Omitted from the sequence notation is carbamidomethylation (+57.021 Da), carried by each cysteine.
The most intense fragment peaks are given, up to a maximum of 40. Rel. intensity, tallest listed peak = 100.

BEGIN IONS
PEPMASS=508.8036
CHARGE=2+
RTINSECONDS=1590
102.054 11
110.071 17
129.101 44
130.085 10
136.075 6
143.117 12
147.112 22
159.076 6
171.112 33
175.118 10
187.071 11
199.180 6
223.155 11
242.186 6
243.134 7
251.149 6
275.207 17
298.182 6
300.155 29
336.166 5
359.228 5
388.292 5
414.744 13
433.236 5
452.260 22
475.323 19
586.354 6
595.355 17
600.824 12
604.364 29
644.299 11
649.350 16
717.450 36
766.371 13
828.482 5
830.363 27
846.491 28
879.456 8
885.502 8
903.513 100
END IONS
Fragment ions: 147.11 (y1), 275.21 (y2), 388.29 (y3), 475.32 (y4), 604.36 (y5), 717.45 (y6), 359.23 (y6++), 846.49 (y7), 903.51 (y8), 452.26 (y8++), 171.11 (b2), 300.16 (b3), 129.10 (y1-H2O), 130.09 (y1-NH3), 586.35 (y5-H2O), 828.48 (y7-H2O), 414.74 (y7-H2O++), 885.50 (y8-H2O), 143.12 (a2), 159.08 (internal GE-CO), 187.07 (internal GE), 242.19 (internal LK), 243.13 (internal EL), 102.05 (immonium E)
Candidate peptides:
1) LGELESLKK (99%)
Formula: C45H81N11O15
Theoretical neutral mass: 1015.5914 Da
Explained intensity: 73%
Precursor neutral mass: 1015.593 Da
Residues whose order the peaks leave open: none

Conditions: The enzyme used for digestion was trypsin. For these measurements the instrument was Orbitrap Fusion Lumos.